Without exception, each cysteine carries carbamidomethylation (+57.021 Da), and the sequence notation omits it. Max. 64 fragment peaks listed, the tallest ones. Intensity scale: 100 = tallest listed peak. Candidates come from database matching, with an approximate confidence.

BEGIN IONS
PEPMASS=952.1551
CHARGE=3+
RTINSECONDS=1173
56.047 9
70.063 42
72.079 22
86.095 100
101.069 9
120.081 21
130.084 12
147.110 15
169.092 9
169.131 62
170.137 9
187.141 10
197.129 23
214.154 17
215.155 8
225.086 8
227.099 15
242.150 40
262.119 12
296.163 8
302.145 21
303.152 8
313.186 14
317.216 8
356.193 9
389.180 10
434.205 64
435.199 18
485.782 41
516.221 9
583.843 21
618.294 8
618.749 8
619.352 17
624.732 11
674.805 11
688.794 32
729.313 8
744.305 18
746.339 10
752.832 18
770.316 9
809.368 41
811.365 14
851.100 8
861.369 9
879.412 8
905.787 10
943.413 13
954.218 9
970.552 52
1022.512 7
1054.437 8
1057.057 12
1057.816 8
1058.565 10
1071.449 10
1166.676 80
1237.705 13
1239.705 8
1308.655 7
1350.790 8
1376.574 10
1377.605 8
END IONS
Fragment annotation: 147.110 is y(1) | 317.216 is y(3) | 970.552 is y(9) | 485.782 is y(9)++ | 1166.676 is y(11) | 583.843 is y(11)++ | 1237.705 is y(12) | 619.352 is y(12)++ | 1350.790 is y(13) | 434.205 is b(4) | 618.294 is b(6) | 746.339 is b(7) | 861.369 is b(8) | 1376.574 is b(12) | 130.084 is y(1)-NH3 | 302.145 is b(3)-H2O | 729.313 is b(7)-NH3 | 169.131 is internal PV-CO | 197.129 is internal PV | 214.154 is internal IQ-CO | 242.150 is internal IQ | 262.119 is internal FN | 313.186 is internal QLA | 356.193 is internal NIQ | 516.221 is internal QCNI | 70.063 is Imm-P | 72.079 is Imm-V | 86.095 is Imm-L/I | 101.069 is Imm-Q | 120.081 is Imm-F
Peptide: ATFNPSQDQCNIQLAPVPEIQSVAVK 90%
Elemental formula: C124H200N34O41S
Precursor error: +3.6 ppm
Intensity explained: 66%
Bond coverage: 11 of 25
Organism: Sus scrofa

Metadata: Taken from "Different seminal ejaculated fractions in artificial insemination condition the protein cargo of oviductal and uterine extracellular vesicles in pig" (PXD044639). Biological source: Sus scrofa domesticus. Recorded for this sample: strain: Large White x Landrace crossbred sows; time: day 6 after onset of estrus or insemination; method: Agilent 6550 Q-TOF, reversed-phase C18, positive ESI, auto MS/MS. Proteolytic enzyme: trypsin. The technique used to fragment the peptides was CID.